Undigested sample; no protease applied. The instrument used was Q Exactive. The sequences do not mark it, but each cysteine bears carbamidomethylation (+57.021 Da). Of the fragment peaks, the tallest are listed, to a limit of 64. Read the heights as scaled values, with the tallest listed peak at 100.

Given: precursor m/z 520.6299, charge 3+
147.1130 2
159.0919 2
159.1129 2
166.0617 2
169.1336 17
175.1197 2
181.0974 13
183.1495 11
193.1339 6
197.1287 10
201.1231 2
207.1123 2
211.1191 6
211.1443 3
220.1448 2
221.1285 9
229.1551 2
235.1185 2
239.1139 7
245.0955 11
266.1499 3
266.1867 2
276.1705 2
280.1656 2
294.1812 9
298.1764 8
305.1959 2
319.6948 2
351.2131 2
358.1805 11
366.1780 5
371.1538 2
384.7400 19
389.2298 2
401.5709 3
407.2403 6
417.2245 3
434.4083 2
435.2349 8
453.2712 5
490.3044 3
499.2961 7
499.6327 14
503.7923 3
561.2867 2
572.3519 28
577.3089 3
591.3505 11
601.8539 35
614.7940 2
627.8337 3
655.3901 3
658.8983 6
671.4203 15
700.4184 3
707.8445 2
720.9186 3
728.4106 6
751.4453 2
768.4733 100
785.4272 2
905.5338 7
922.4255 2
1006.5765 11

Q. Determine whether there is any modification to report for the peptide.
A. Yes. The peptide carries the following: oxidation on M1.

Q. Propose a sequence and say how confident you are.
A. {"M(ox)PLPVTHPVVRNAL": 0.99}

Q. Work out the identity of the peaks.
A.
* 572.3519 = y5
* 671.4203 = y6 +V
* 768.4733 = y7 +P
* 384.7400 = y7 2+
* 905.5338 = y8 +H
* 453.2712 = y8 2+
* 1006.5765 = y9 +T
* 503.7923 = y9 2+
* 601.8539 = y11 2+ +PV
* 401.5709 = y11 3+
* 245.0955 = b2 +M(ox)P
* 358.1805 = b3 +L
* 751.4453 = y7-NH3
* 181.0974 = b2-CH4SO
* 294.1812 = b3-CH4SO
* 490.3044 = b5-CH4SO
* 591.3505 = b6-CH4SO
* 728.4106 = b7-CH4SO
* 499.2961 = precursor-CH4SO 3+
* 169.1336 = internal PV-CO
* 183.1495 = internal PL-CO
* 197.1287 = internal PV
* 201.1231 = internal VT
* 211.1191 = internal TH-CO
* 211.1443 = internal PL
* 235.1185 = internal HP
* 239.1139 = internal TH
* 280.1656 = internal PVT-H2O
* 298.1764 = internal PVT
* 435.2349 = internal PVTH